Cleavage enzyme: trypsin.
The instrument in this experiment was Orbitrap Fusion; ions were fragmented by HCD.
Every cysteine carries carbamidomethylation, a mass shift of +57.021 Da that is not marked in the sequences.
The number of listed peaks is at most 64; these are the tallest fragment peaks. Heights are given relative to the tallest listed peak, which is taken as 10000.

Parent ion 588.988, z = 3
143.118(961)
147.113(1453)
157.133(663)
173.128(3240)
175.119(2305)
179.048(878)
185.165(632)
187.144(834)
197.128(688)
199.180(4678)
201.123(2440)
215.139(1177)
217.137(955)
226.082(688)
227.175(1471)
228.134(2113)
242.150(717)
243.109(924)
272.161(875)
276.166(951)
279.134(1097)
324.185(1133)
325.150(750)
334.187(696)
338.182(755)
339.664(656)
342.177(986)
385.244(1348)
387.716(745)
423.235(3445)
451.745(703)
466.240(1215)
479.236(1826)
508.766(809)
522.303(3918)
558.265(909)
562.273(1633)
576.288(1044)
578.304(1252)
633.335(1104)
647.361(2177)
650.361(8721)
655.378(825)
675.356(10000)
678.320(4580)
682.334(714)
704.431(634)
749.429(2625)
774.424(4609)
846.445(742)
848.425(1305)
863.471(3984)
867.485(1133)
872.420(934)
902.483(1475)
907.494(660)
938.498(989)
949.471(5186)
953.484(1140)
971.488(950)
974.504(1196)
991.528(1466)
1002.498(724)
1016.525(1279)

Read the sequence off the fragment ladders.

The precursor, m/z 588.988 with charge state 3+, has neutral mass 1763.942 Da.

y ions: C-terminus first, starting mass water plus a proton (19.018):
y1 175.119: +156.101 = R
y2 276.166: +101.047 = T
y3 423.235: +147.069 = F
y4 522.303: +99.068 = V
y5 650.361: +128.058 = Q
y6 749.429: +99.068 = V
y7 863.471: +114.042 = N
y8 991.528: +128.057 = Q
Remaining mass between the last y ion and MH+: 773.42 = residues left unassigned

b-ion ladder, read starting at the N-terminus, from a single proton (1.007):
b2 197.128: +196.121 = a gap, perhaps P + V
b3 334.187: +137.059 = H
b 562.273: +228.086 = a gap, perhaps M + P, or N + N
b 675.356: +113.083 = L/I
b 774.424: +99.068 = V
b 902.483: +128.059 = Q
b 1016.525: +114.042 = N

The steps fix <gap 196.121>H<gap 228.086>LVQNVQVFTR, where a mass stands for residues that they leave open. L is written for L/I.

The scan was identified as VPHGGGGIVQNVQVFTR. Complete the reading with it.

196.121 Da is VP, whose residues add up to 196.121.
228.086 Da is GGGG, whose residues add up to 228.086.
Whole peptide: calculated 1763.943 Da, measured 1763.942.

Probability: 99%
Ion assignments:
175.119,y1
197.128,b2
228.134,internal-VQ
243.109,internal-QN
276.166,y2
334.187,b3
338.182,b8(2+)
342.177,internal-VQN
387.716,b9(2+)
423.235,y3
451.745,b10(2+)
508.766,b11(2+)
522.303,y4
562.273,b7
633.335,y5-NH3
647.361,a8
650.361,y5
675.356,b8
749.429,y6
774.424,b9
846.445,y7-NH3
863.471,y7
902.483,b10
974.504,y8-NH3
991.528,y8
1016.525,b11